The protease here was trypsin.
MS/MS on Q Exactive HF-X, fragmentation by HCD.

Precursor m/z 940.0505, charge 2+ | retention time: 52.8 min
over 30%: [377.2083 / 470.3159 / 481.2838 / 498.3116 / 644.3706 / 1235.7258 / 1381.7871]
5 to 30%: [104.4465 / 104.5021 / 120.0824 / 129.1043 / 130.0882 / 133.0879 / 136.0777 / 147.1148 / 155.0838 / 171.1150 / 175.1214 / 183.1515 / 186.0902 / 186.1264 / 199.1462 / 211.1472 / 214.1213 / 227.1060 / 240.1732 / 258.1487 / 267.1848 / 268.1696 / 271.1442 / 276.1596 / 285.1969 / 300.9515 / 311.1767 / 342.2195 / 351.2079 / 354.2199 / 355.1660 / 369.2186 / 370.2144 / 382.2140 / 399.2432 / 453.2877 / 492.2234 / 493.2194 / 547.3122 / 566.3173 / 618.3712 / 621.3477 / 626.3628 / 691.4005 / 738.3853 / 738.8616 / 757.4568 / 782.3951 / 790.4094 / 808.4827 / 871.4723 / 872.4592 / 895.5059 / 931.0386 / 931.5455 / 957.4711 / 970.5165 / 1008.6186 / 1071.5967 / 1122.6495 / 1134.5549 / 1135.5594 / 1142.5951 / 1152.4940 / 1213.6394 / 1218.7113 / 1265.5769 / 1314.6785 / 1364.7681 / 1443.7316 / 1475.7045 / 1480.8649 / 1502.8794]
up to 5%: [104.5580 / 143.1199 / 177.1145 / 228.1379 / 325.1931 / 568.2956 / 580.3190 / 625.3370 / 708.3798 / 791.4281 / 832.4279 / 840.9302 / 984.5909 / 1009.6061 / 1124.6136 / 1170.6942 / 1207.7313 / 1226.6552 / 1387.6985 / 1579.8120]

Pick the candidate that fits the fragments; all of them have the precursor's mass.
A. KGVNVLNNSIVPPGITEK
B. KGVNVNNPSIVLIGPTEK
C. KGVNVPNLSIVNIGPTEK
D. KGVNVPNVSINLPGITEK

Option D. Matching the b and y ions to the spectrum gives 14 for A, 14 for B, 14 for C and 20 for D.

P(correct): 0.99
Annotated peaks:
498.3116,b5
1381.7871,y13
644.3706,y6
470.3159,a5
481.2838,b5-NH3
377.2083,y3
1235.7258,b12
382.2140,b4-NH3
1071.5967,y10
129.1043,y1-H2O
931.5455,prec-NH3++
147.1148,y1
285.1969,b3
808.4827,b8
271.1442,internal-GVN
370.2144,internal-GVNV
399.2432,b4
757.4568,y7
1122.6495,b11
276.1596,y2
183.1515,internal-LP-CO
895.5059,b9
268.1696,b3-NH3
626.3628,y6-H2O
1502.8794,b15
258.1487,y2-H2O
214.1213,internal-VN
155.0838,internal-PG
618.3712,b12++
547.3122,y5
1364.7681,y13-NH3
186.1264,b2
691.4005,y13++
369.2186,internal-PGIT
311.1767,internal-NVP
211.1472,internal-LP
1480.8649,y14
130.0882,y1-NH3
1218.7113,b12-NH3
931.0386,prec-H2O++
171.1150,internal-GI
267.1848,b3-H2O
228.1379,internal-IN
625.3370,internal-PNVSIN
984.5909,y9
143.1199,internal-GI-CO
325.1931,internal-NLP
1170.6942,y11
1207.7313,a12